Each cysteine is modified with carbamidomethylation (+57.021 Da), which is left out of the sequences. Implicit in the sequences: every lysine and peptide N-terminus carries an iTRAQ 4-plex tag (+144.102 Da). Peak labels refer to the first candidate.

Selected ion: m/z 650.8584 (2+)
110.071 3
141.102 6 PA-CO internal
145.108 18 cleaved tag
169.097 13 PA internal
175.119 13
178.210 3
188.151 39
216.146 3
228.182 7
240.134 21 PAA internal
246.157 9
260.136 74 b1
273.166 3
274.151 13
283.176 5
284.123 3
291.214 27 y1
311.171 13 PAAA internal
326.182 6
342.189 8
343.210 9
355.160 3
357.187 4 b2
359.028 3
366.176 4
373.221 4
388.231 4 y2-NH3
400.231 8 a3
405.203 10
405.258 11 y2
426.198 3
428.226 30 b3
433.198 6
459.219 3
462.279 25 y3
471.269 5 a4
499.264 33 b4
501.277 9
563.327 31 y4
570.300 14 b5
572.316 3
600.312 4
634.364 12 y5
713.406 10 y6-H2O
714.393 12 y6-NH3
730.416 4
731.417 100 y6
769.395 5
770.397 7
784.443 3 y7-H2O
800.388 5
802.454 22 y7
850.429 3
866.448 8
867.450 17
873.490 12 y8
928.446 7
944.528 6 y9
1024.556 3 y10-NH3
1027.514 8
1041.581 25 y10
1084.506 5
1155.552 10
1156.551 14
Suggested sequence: DPAAAPATGNK - 99%
Modifications: only the fixed ones
Chemical formula: C50[13C]6H93N15[15N]2O18
Calculated mass: 1299.7026 Da
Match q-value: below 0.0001
Neutral mass: 1299.702 Da
Stretches of unproven order: none

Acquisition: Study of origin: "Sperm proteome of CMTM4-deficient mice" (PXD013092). Sample from Mus musculus. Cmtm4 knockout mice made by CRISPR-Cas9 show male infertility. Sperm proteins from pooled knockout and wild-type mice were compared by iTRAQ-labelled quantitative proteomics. Digestion was done with trypsin. Spectra from Q Exactive.